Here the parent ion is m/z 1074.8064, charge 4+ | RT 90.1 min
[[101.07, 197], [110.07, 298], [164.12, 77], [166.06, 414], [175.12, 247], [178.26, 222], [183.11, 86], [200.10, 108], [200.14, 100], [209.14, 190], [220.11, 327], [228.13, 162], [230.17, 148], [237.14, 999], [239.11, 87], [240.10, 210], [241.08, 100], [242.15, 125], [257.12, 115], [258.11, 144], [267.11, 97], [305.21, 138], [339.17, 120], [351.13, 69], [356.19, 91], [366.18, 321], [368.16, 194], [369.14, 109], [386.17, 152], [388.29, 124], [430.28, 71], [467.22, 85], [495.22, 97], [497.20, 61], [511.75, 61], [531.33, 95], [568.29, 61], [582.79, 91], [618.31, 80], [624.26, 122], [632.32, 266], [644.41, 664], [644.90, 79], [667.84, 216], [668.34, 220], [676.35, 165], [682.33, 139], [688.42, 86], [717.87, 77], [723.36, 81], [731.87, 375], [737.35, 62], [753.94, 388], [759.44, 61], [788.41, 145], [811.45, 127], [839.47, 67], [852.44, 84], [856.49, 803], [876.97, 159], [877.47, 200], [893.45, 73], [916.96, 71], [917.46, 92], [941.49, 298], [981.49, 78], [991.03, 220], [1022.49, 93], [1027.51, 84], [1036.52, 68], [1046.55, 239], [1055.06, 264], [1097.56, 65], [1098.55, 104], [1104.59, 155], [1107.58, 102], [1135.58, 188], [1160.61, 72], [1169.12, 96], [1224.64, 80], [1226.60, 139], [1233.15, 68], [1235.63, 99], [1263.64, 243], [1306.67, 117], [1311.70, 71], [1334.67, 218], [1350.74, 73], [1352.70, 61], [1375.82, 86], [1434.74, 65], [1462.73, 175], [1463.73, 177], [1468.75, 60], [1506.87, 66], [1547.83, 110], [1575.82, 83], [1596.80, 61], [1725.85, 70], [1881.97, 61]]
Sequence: VHEEEIRELQAQLQEQQVQVEMDMSK[+304.2071]PDLTAALR
Match confidence: confident
Theoretical neutral mass: 4295.1851 Da; Precursor error: +2.7 ppm; Backbone bonds with an ion: 29 of 33; Protein's organism: Mus musculus; Observed mass: 4295.196 Da
Matched peaks:
- 101.07: Q immonium
- 110.07: H immonium
- 175.12: y1
- 200.10: int(QA)
- 200.14: int(QV-CO)
- 209.14: a2
- 228.13: int(QV)
- 237.14: b2
- 239.11: int(HE-CO)
- 240.10: int(QE-H2O)
- 242.15: int(LQ)
- 257.12: int(QQ)
- 258.11: int(QE)
- 267.11: int(HE)
- 305.21: whole tag
- 356.19: int(QQV)
- 366.18: b3
- 368.16: int(QEQ-H2O)
- 386.17: int(QEQ)
- 430.28: y4
- 467.22: a4
- 495.22: b4
- 511.75: b8(2+)
- 531.33: y5
- 568.29: b9(2+)
- 624.26: b5
- 632.32: b10(2+)
- 644.41: y6
- 644.90: y9(2+)
- 667.84: b11(2+)
- 668.34: b11(2+) iso1
- 688.42: y10(2+)
- 723.36: b12-NH3(2+)
- 731.87: b12(2+)
- 737.35: b6
- 753.94: y11(2+)
- 759.44: y7
- 788.41: b13(2+)
- 811.45: y12(2+)
- 852.44: b14(2+)
- 856.49: y8
- 876.97: y13(2+)
- 877.47: y13(2+) iso1
- 893.45: b7
- 916.96: b15(2+)
- 917.46: b15(2+) iso1
- 941.49: y14(2+)
- 991.03: y15(2+)
- 1022.49: b8
- 1036.52: b17-NH3(2+)
- 1046.55: y16-NH3(2+)
- 1055.06: y16(2+)
- 1104.59: y17(2+)
- 1107.58: a9
- 1135.58: b9
- 1263.64: b10
- 1306.67: a11
- 1334.67: b11
- 1352.70: y21-NH3(2+)
- 1375.82: y10
- 1434.74: a12
- 1462.73: b12
- 1463.73: b12 iso1
- 1506.87: y11
- 1547.83: a13
- 1575.82: b13
- 1881.97: y14

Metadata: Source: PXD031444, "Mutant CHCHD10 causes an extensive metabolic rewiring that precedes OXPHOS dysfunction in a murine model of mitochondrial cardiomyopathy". The sample originates from Mus musculus. Experimental condition: material: heart. Proteins were digested with trypsin. The mass spectrometer used was Orbitrap Fusion Lumos, with HCD as the fragmentation method.